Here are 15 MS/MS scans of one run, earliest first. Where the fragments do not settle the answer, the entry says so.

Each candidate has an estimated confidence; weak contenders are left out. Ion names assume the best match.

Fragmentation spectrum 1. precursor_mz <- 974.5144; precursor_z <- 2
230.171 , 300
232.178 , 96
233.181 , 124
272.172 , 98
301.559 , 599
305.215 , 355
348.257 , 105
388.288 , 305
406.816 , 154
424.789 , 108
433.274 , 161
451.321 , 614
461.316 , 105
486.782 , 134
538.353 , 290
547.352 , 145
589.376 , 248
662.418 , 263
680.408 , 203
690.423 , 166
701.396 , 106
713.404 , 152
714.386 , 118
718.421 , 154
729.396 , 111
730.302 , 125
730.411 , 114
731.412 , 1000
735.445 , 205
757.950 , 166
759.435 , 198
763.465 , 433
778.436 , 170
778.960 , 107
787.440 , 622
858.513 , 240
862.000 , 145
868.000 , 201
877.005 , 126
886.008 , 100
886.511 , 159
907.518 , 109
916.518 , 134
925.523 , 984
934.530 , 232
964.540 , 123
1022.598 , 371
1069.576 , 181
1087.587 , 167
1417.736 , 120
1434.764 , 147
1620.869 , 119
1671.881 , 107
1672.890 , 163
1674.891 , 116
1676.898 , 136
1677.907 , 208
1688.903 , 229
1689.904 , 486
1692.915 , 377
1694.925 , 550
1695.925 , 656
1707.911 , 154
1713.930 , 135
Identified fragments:
y1 451.32
y2 538.35
y4 763.47
y6 907.52
y7 964.54
b1 433.27
b2 589.38
b3 718.42
b3-NH3 701.40
b4-H3PO4 787.44
b5-H3PO4 886.51
b8-H3PO4 1087.59
a3 690.42
precursor-H3PO4++ 925.52
cleaved tag 305.22
First choice: (+304.21)-QRES(+79.97)VGGSPQSK(+304.21)
Match confidence: 0.99
Molecular formula: C66[13C]14H137N20[15N]4O29P
Mass error: +3.6 ppm
Species: Mus musculus

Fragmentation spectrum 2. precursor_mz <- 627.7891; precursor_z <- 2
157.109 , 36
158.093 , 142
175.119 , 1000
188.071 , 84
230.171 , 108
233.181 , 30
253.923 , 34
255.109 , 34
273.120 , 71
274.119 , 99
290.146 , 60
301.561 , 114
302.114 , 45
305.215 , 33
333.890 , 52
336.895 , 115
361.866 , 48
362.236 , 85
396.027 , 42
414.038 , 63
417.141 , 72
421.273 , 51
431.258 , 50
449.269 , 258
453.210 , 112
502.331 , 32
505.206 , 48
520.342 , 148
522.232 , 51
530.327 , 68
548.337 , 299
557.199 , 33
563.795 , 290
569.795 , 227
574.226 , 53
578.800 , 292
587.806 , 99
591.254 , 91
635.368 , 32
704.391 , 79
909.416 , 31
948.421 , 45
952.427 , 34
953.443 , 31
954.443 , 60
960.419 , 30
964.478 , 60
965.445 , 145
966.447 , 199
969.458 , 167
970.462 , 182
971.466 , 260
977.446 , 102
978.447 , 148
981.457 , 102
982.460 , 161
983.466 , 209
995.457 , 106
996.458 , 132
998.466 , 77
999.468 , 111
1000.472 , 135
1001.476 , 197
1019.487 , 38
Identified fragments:
y1 175.12
y2 290.15
y3 453.21
b1 362.24
b2 449.27
b3 548.34
b4 635.37
y1-H2O 157.11
y1-NH3 158.09
y2-NH3 273.12
y4-H3PO4 522.23
b2-H2O 431.26
b3-H2O 530.33
b5-H3PO4 704.39
a2 421.27
a3 520.34
precursor-H3PO4++ 578.80
cleaved tag 305.22
First choice: (+304.21)-GSVSS(+79.97)YDR
Match confidence: 0.98
Molecular formula: C43[13C]7H81N12[15N]2O21P
Mass error: +1.8 ppm
Species: Mus musculus

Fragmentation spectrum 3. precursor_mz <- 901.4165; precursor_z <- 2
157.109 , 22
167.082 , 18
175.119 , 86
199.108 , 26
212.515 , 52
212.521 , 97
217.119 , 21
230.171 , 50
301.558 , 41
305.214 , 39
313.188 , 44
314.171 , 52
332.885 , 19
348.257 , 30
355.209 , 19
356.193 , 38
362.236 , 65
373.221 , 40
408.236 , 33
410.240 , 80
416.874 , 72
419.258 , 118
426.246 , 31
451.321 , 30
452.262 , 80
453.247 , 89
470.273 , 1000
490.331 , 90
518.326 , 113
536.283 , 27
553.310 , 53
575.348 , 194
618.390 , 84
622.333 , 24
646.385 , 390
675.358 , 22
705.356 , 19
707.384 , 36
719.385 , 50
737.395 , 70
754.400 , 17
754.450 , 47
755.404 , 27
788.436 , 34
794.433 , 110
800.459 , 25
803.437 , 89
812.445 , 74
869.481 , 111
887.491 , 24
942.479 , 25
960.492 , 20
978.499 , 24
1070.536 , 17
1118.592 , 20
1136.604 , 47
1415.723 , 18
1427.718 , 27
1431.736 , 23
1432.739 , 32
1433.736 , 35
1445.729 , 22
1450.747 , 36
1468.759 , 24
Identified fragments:
y1 175.12
y3 373.22
y4 470.27
b1 362.24
b2 419.26
b3 518.33
b4 575.35
b5 646.39
b7 800.46
y1-H2O 157.11
y3-H2O 355.21
y3-NH3 356.19
y4-H2O 452.26
y4-NH3 453.25
y5-H3PO4 553.31
y7-H3PO4 737.40
b8-H3PO4 869.48
a3 490.33
a5 618.39
internal PT 199.11
cleaved tag 305.21
First choice: (+304.21)-GGVGAPGS(+79.97)PST(+79.97)PPTR
Match confidence: 0.85
Other candidates: (+304.21)-GGVGAPGSPS(+79.97)T(+79.97)PPTR (prob. 0.10)
The site of the modification is ambiguous.
Molecular formula: C64[13C]7H119N19[15N]2O29P2
Mass error: +2.8 ppm
Species: Mus musculus

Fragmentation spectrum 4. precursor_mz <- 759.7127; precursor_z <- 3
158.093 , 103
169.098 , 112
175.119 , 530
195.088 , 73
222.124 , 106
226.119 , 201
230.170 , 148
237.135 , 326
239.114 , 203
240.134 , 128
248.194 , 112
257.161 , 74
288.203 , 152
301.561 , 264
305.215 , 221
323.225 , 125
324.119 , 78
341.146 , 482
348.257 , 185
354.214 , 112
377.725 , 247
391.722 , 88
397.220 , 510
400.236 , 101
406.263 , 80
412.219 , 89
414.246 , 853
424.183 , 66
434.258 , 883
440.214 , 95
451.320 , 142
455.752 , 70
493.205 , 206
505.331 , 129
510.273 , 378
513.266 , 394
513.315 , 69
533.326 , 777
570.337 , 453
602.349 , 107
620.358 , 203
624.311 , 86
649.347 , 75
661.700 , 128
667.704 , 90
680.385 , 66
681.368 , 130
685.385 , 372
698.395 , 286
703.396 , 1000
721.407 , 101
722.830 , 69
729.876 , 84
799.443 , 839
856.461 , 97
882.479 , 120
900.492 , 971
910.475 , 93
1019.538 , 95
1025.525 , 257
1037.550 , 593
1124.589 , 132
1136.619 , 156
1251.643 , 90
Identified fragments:
y1 175.12
y4 414.25
y5 513.32
y5++ 257.16
y6 570.34
y7 698.40
y8 799.44
y9 900.49
y10 1037.55
y11 1136.62
y12 1251.64
b1 434.26
b2 533.33
b3 620.36
y1-NH3 158.09
y4-NH3 397.22
y7-NH3 681.37
y9-H2O 882.48
y10-H2O 1019.54
y10-H2O++ 510.27
y14-H2O++ 729.88
b3-H2O 602.35
b4-H3PO4 703.40
a1 406.26
a2 505.33
internal PA 169.10
internal PQ 226.12
internal VH 237.14
internal HT 239.11
internal PAA 240.13
internal PQD 341.15
internal PQDV 440.21
cleaved tag 305.22
First choice: (+304.21)-EVST(+79.97)PQDVHTTQGVPAAR
Match confidence: 0.98
Molecular formula: C87[13C]7H155N26[15N]2O35P
Mass error: +1.8 ppm
Species: Mus musculus

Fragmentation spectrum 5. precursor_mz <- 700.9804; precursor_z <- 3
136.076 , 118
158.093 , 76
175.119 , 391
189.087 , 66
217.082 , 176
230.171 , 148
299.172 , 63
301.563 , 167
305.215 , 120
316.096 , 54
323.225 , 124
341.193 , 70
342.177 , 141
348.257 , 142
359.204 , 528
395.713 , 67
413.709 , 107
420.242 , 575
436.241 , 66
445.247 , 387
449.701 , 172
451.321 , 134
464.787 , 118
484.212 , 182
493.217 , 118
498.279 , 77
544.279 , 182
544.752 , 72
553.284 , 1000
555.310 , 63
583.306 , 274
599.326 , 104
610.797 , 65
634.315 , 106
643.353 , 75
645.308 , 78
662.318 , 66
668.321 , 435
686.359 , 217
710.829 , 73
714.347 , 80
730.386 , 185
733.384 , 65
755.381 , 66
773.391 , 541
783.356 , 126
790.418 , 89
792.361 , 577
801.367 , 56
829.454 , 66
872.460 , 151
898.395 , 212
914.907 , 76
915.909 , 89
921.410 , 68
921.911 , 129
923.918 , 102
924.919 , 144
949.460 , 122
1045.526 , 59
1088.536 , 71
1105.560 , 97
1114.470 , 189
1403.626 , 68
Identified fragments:
y1 175.12
y3 359.20
y7 790.42
y7++ 395.71
y8++ 445.25
y10 1105.56
y10++ 553.28
y11++ 610.80
b1 420.24
b2 583.31
b3 714.35
y1-NH3 158.09
y3-H2O 341.19
y3-NH3 342.18
y4-NH3 498.28
y5-NH3 599.33
y7-NH3 773.39
y8-NH3 872.46
y8-H2O++ 436.24
y10-NH3 1088.54
y10-H2O++ 544.28
y12-H3PO4++ 645.31
y13-H3PO4++ 710.83
y14-H3PO4++ 792.36
b5-H3PO4 898.40
b7-H3PO4 1114.47
a2 555.31
precursor-H3PO4+++ 668.32
internal ST 189.09
internal SE 217.08
Y immonium 136.08
cleaved tag 305.22
First choice: (+304.21)-DYMS(+79.97)DSEVSSTRPSR
Match confidence: 0.99
Molecular formula: C76[13C]7H135N22[15N]2O35PS
Mass error: +1.8 ppm
Species: Mus musculus

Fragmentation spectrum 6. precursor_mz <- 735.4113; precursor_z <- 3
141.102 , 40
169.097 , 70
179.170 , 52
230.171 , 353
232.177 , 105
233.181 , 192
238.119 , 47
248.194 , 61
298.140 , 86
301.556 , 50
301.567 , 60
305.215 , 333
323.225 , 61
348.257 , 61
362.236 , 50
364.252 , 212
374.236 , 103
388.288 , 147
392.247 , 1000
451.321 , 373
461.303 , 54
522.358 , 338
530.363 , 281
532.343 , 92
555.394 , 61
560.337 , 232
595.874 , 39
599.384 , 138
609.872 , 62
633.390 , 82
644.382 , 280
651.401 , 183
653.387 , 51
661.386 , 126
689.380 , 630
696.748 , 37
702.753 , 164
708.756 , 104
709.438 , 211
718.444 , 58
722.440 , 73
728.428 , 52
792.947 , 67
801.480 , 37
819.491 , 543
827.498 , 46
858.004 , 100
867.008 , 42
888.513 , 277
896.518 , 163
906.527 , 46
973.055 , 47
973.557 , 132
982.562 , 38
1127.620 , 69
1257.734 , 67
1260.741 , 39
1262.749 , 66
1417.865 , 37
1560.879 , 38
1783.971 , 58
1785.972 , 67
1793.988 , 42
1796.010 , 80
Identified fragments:
y1 451.32
y2 522.36
y3 651.40
y4 722.44
y5 819.49
b1 392.25
b3 560.34
b4 689.38
b6++ 609.87
y3-H2O 633.39
y5-H2O 801.48
y6-H3PO4 888.51
y8-H3PO4 1417.87
y8-H3PO4++ 709.44
y11-H3PO4++ 858.00
b7-H3PO4++ 644.38
b9-H3PO4++ 728.43
b10-H3PO4++ 792.95
a1 364.25
a2 461.30
a3 532.34
a4 661.39
precursor-H3PO4+++ 702.75
internal PA-CO 141.10
internal PA 169.10
internal PAE 298.14
internal PK(+304.21) 530.36
internal PAEPK(+304.21) 827.50
cleaved tag 305.22
First choice: (+304.21)-SPAEPK(+304.21)S(+79.97)PAEAK(+304.21)
Match confidence: 0.99
Molecular formula: C76[13C]21H162N17[15N]6O31P
Mass error: +2.2 ppm
Species: Mus musculus

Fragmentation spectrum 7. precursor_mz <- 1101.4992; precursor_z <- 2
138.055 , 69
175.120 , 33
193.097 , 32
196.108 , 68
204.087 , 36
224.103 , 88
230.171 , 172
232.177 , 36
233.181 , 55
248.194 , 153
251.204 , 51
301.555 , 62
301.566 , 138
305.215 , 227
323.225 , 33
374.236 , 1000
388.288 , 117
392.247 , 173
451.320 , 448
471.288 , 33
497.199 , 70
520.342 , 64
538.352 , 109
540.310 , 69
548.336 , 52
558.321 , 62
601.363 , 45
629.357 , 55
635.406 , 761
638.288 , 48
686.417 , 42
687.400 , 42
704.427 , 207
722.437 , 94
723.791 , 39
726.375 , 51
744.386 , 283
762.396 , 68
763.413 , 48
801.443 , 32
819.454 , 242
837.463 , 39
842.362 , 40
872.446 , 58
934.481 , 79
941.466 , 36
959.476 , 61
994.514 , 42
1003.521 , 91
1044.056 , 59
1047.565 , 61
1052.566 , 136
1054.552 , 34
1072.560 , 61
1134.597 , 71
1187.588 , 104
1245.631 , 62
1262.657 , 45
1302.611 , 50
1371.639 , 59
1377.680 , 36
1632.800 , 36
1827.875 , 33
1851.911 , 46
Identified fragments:
y1 451.32
y2 538.35
y3 635.41
b5 842.36
y2-H2O 520.34
y4-H3PO4 704.43
y5-H3PO4 819.45
y6-H3PO4 934.48
y7-H3PO4 1047.57
y8-H3PO4 1134.60
y9-H3PO4 1262.66
y10-H3PO4 1377.68
y13-H3PO4 1632.80
b2-H3PO4 471.29
b3-H3PO4 558.32
b3-H2O 638.29
b4-H3PO4 629.36
b5-H3PO4 744.39
b6-H3PO4 872.45
b7-H3PO4 959.48
b8-H3PO4 1072.56
b9-H3PO4 1187.59
b10-H3PO4 1302.61
cleaved tag 305.22
First choice: (+304.21)-S(+79.97)PSADQSLDDS(+79.97)PSK(+304.21)
Match confidence: 0.90
Other candidates: (+304.21)-SPS(+79.97)ADQSLDDS(+79.97)PSK(+304.21) (prob. 0.05)
The site of the modification is ambiguous.
Molecular formula: C73[13C]14H144N18[15N]4O39P2
Mass error: +2.3 ppm
Species: Mus musculus

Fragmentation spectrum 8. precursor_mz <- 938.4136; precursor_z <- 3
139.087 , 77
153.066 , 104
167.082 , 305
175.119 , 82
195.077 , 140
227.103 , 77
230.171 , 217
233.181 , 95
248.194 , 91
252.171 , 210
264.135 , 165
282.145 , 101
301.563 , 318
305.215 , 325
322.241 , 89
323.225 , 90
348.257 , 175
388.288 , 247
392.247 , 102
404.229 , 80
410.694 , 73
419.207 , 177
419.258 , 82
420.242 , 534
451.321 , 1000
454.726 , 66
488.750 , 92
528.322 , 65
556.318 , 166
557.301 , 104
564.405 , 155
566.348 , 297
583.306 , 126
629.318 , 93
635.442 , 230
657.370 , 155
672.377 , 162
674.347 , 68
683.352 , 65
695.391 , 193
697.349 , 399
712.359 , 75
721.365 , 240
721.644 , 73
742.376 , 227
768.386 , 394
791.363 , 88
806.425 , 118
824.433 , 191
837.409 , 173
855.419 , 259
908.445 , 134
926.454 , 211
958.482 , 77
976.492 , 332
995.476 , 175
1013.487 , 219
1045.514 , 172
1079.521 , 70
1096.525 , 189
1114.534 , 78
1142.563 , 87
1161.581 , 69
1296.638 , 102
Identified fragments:
y1 451.32
y2 566.35
y3 695.39
y4 824.43
b1 420.24
b2 583.31
b3 697.35
b4 768.39
b5 855.42
b6 926.45
b7 1013.49
b8 1114.53
y4-H2O 806.43
b5-H2O 837.41
b6-H2O 908.45
b7-H2O 995.48
b8-H2O 1096.53
b10-H3PO4 1296.64
a1 392.25
cleaved tag 305.22
First choice: (+304.21)-DYNASASTIS(+79.97)PPS(+79.97)SM(+15.99)EEDK(+304.21)
Match confidence: 0.50
Other candidates: (+304.21)-DYNASASTIS(+79.97)PPSS(+79.97)M(+15.99)EEDK(+304.21) (prob. 0.40); (+304.21)-DYNASASTISPPS(+79.97)S(+79.97)M(+15.99)EEDK(+304.21) (prob. 0.05)
The site of the modification is ambiguous.
Species: Mus musculus

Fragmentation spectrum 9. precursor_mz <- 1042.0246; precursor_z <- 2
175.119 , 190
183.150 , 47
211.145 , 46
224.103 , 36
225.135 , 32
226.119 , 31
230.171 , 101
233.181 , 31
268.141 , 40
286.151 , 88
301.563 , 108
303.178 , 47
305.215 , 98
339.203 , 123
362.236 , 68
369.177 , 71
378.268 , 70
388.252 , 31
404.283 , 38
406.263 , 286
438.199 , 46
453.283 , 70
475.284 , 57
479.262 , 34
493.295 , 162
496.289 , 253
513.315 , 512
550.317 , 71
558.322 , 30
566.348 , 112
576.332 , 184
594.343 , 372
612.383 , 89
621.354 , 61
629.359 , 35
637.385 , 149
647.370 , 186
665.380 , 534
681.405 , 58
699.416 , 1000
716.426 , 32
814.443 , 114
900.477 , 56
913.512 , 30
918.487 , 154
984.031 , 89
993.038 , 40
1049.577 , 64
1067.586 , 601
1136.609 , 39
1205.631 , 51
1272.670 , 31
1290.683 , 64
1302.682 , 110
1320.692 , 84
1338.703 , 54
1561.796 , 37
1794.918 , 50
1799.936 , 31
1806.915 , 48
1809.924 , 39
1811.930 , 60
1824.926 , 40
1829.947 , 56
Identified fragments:
y1 175.12
y2 303.18
y4 513.32
y5 612.38
y6 699.42
y7 814.44
y8 913.51
y10 1067.59
b1 406.26
b2 493.30
b3 594.34
b4 665.38
y2-NH3 286.15
y4-NH3 496.29
y6-H2O 681.41
y10-H2O 1049.58
y11-H3PO4 1136.61
y13-H3PO4 1320.69
b2-H2O 475.28
b3-H2O 576.33
b4-H2O 647.37
b7-H3PO4 918.49
a1 378.27
a3 566.35
a4 637.39
precursor-H3PO4++ 993.04
internal PL-CO 183.15
internal PL 211.15
internal PLQ 339.20
internal PGVD 369.18
cleaved tag 305.22
First choice: (+304.21)-TSTAPSS(+79.97)PGVDSVPLQR
Match confidence: 0.90
Other candidates: (+304.21)-TSTAPS(+79.97)SPGVDSVPLQR (prob. 0.05)
The site of the modification is ambiguous.
Molecular formula: C79[13C]7H145N22[15N]2O33P
Mass error: +1.3 ppm
Species: Mus musculus

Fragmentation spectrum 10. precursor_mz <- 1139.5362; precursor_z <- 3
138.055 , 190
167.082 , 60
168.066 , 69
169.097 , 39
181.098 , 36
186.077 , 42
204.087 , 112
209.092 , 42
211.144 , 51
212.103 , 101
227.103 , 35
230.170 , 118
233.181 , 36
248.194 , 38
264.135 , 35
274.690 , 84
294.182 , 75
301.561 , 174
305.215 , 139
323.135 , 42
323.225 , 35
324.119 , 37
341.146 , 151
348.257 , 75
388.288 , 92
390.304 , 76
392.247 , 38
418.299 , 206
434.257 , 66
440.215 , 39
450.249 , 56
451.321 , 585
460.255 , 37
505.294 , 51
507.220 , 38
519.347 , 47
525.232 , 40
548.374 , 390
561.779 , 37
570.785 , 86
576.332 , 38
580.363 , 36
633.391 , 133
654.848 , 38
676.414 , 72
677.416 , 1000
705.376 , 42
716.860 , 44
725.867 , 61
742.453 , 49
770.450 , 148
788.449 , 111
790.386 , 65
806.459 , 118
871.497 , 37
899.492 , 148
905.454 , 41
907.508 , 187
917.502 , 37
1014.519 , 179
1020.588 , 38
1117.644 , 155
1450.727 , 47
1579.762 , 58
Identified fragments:
y1 451.32
y2 580.36
y3 677.42
y4 806.46
y5 907.51
y6 1020.59
y7 1117.64
b1 418.30
b2 519.35
b3 633.39
b4 770.45
b5 899.49
b5++ 450.25
b6 1014.52
y4-H2O 788.45
b8-H3PO4++ 570.79
b11-H3PO4 1450.73
b11-H3PO4++ 725.87
b12-H3PO4 1579.76
b12-H3PO4++ 790.39
a1 390.30
a4 742.45
a5 871.50
internal EP-H2O 209.09
internal PL 211.14
internal PN 212.10
internal EP 227.10
internal NEP-H2O 323.14
internal NEP 341.15
internal PVNE 440.22
cleaved tag 305.22
First choice: (+304.21)-ITNHEDGS(+79.97)PVNEPNETT(+79.97)PLTEPEK(+304.21)
Match confidence: 0.80
Other candidates: (+304.21)-ITNHEDGS(+79.97)PVNEPNET(+79.97)TPLTEPEK(+304.21) (prob. 0.20)
The site of the modification is ambiguous.
Species: Mus musculus

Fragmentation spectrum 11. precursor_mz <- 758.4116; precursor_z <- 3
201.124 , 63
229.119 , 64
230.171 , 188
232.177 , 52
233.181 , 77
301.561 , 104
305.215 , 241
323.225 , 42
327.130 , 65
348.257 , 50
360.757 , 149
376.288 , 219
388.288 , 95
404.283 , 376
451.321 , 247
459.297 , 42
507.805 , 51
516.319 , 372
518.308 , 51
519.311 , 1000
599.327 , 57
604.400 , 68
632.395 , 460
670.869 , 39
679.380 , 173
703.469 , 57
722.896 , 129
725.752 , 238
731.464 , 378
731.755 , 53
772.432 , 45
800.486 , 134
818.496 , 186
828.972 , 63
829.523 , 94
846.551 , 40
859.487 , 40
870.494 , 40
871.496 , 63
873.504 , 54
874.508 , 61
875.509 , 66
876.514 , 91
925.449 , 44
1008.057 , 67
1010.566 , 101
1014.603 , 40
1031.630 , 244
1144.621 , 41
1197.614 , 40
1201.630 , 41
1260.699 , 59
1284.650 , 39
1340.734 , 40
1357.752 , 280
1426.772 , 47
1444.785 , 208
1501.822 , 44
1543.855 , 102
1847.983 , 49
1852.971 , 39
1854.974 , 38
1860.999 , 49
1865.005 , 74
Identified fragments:
y1 451.32
y3++ 360.76
b1 404.28
b2 519.31
b3 632.40
b4 731.46
b5 818.50
b9 1144.62
y5-H3PO4 846.55
y6-H3PO4++ 459.30
y7-H3PO4 1031.63
y7-H3PO4++ 516.32
y10-H3PO4 1260.70
y11-H3PO4 1357.75
y11-H3PO4++ 679.38
y12-H3PO4 1444.79
y12-H3PO4++ 722.90
y13-H3PO4 1543.86
y13-H3PO4++ 772.43
y14-H3PO4++ 828.97
b5-H2O 800.49
a1 376.29
a3 604.40
a4 703.47
precursor-H3PO4+++ 725.75
internal DI-CO 201.12
internal DI 229.12
internal PGGD 327.13
cleaved tag 305.22
First choice: (+304.21)-VDIVSPGGDNAGS(+79.97)LRK(+304.21)
Match confidence: 0.99
Molecular formula: C82[13C]14H164N23[15N]4O33P
Mass error: +2.5 ppm
Species: Mus musculus

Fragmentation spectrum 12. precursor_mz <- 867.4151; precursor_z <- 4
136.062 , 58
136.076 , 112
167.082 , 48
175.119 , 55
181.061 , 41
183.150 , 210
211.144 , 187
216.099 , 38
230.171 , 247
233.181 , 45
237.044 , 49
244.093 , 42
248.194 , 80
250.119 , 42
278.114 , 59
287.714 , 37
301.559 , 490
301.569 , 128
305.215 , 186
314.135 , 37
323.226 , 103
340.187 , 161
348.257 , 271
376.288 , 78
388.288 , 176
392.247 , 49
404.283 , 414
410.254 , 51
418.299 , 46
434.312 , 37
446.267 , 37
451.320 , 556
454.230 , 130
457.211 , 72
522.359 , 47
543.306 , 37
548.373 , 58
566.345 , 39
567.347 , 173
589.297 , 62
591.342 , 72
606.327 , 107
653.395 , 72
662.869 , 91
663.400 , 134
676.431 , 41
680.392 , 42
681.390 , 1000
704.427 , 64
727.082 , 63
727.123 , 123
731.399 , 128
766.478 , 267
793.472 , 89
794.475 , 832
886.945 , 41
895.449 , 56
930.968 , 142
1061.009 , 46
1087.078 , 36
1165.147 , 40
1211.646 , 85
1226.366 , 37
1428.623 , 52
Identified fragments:
y1 451.32
y2 566.35
y3 663.40
y4++ 410.25
y6++ 543.31
b1 404.28
b2 567.35
b3 681.39
b4 794.48
y8-H3PO4 1211.65
y8-H3PO4++ 606.33
y9-H3PO4++ 662.87
y10-H3PO4++ 731.40
a1 376.29
a3 653.40
a4 766.48
internal IP-CO 183.15
internal IP 211.14
internal EN-CO 216.10
internal EN 244.09
internal YN-CO 250.12
internal YN 278.11
internal PLE 340.19
internal PLEN 454.23
Y immonium 136.08
cleaved tag 305.22
First choice: (+304.21)-VYNIPLENYAS(+79.97)GSDHLGS(+79.97)HERPDK(+304.21)
Match confidence: 0.35
Other candidates: (+304.21)-VYNIPLENYASGS(+79.97)DHLGS(+79.97)HERPDK(+304.21) (prob. 0.35); (+304.21)-VYNIPLENY(+79.97)ASGSDHLGS(+79.97)HERPDK(+304.21) (prob. 0.30)
The site of the modification is ambiguous.
Species: Mus musculus

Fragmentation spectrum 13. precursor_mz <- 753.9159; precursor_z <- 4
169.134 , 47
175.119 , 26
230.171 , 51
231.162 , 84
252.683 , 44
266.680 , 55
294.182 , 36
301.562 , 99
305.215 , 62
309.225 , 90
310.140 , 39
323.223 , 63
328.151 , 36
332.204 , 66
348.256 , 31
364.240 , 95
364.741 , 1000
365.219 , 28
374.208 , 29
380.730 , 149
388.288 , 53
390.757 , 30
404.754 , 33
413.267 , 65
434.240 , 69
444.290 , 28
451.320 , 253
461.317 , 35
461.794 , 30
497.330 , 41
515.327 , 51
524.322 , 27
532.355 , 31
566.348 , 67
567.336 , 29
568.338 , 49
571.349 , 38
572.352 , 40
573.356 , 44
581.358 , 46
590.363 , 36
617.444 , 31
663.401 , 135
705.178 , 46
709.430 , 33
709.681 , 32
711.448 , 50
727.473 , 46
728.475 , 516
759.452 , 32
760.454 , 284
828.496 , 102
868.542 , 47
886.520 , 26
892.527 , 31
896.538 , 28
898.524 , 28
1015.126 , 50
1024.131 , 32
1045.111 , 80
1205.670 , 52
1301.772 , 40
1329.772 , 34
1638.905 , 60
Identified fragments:
y1 451.32
y2 566.35
y3 663.40
y3++ 332.20
y4 760.45
y4++ 380.73
y12++ 828.50
b1 461.32
b1++ 231.16
b2 532.36
b2++ 266.68
b3++ 323.22
y14-H3PO4++ 898.52
y17-H3PO4++ 1045.11
b2-NH3 515.33
b4-H3PO4 728.48
b4-H3PO4++ 364.74
b5-H3PO4++ 413.27
b6-H3PO4++ 461.79
a3 617.44
internal PPV 294.18
internal PPD 310.14
internal PPVA 365.22
internal PLY 374.21
cleaved tag 305.22
First choice: (+304.21)-RAIT(+79.97)PPVAS(+79.97)PVGRPLYLPPDK(+304.21)
Match confidence: 0.98
Molecular formula: C120[13C]14H222N30[15N]4O39P2
Mass error: +2.8 ppm
Species: Mus musculus

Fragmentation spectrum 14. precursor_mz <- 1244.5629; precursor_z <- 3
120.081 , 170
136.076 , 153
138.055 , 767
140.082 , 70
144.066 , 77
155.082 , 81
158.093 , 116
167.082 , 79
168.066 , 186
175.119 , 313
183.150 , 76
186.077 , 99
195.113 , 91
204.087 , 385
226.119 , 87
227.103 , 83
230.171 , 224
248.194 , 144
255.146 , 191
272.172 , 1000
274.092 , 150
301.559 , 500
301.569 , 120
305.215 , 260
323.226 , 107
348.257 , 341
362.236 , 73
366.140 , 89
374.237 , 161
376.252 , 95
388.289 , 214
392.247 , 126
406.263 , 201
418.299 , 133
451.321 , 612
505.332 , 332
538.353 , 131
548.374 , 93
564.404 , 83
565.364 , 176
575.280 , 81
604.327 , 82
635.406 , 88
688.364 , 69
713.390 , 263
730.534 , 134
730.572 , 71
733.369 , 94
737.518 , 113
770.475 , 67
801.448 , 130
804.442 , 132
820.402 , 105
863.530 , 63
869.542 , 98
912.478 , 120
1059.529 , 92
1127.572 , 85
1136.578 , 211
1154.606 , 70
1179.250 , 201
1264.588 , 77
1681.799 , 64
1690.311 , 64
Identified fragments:
y1 175.12
y2 272.17
y5 575.28
y6 688.36
y7 801.45
y9 1059.53
y12++ 713.39
b1 392.25
y1-NH3 158.09
y2-NH3 255.15
y8-H2O 912.48
y14-H3PO4++ 804.44
y20-H3PO4++ 1136.58
b3-H3PO4 604.33
b4-H3PO4 733.37
b5-H3PO4 820.40
b9-H3PO4 1264.59
F immonium 120.08
cleaved tag 305.22
First choice: (+304.21)-ST(+79.97)EESLSEDAFTESELS(+79.97)PIREELLSSEPR
Match confidence: 0.50
Other candidates: (+304.21)-S(+79.97)TEESLSEDAFTESELS(+79.97)PIREELLSSEPR (prob. 0.20); (+304.21)-STEES(+79.97)LSEDAFTESELS(+79.97)PIREELLSSEPR (prob. 0.15)
The site of the modification is ambiguous.
Species: Mus musculus

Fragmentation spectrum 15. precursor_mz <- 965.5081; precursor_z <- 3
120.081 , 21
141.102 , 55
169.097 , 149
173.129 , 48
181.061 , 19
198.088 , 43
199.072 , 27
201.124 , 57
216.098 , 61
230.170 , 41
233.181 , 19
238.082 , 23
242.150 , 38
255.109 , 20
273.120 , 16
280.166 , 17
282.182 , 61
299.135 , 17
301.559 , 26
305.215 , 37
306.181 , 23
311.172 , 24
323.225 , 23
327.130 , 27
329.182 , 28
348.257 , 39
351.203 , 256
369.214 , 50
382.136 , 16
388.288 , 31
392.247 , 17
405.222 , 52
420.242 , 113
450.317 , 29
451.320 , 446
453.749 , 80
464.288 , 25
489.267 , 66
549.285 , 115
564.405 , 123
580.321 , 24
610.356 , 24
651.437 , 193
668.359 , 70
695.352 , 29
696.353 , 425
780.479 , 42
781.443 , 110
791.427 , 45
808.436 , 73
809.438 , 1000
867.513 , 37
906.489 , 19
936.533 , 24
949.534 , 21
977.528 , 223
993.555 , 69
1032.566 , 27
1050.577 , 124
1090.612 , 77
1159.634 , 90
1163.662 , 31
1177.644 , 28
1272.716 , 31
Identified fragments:
y1 451.32
y2 564.41
y3 651.44
y4 780.48
y5 867.51
y11++ 695.35
b1 420.24
b2 549.29
b3 696.35
b4 809.44
b5 906.49
b6 977.53
b7 1090.61
b8 1177.64
y6-H3PO4 936.53
y7-H3PO4 993.56
y8-H3PO4 1050.58
y9-H3PO4 1163.66
b4-H2O 791.43
b8-H2O 1159.63
b9-H2O 1272.72
a1 392.25
a3 668.36
a4 781.44
a6 949.53
internal PA-CO 141.10
internal PA 169.10
internal LS-CO 173.13
internal QS-H2O 198.09
internal LS 201.12
internal QS 216.10
internal LQ 242.15
internal QSG-H2O 255.11
internal QSG 273.12
internal LPA 282.18
internal SLQ-H2O 311.17
internal SLQ 329.18
internal PALS 369.21
internal PALSLQ 610.36
F immonium 120.08
cleaved tag 305.22
First choice: (+304.21)-DEFLPALSLQSGALGGS(+79.97)SESLK(+304.21)
Match confidence: 0.95
Other candidates: (+304.21)-DEFLPALSLQSGALGGSS(+79.97)ESLK(+304.21) (prob. 0.05)
The site of the modification is ambiguous.
Molecular formula: C112[13C]14H207N26[15N]4O44P
Mass error: +1.8 ppm
Species: Mus musculus

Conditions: In terms of species, the sample is from Mus musculus. Brains lysed, digested, labeled with 16 TMT tags and pooled; basic pH RP fractionation, 95% phosphopeptide enrichment and 5% whole proteome; nano-LC 2.5 h (proteome) or 4 h (phospho) gradient on Q Exactive HF. Conditions of this sample: material: brain. enzyme=trypsin. Fragmentation by HCD; spectra measured on Q Exactive HF.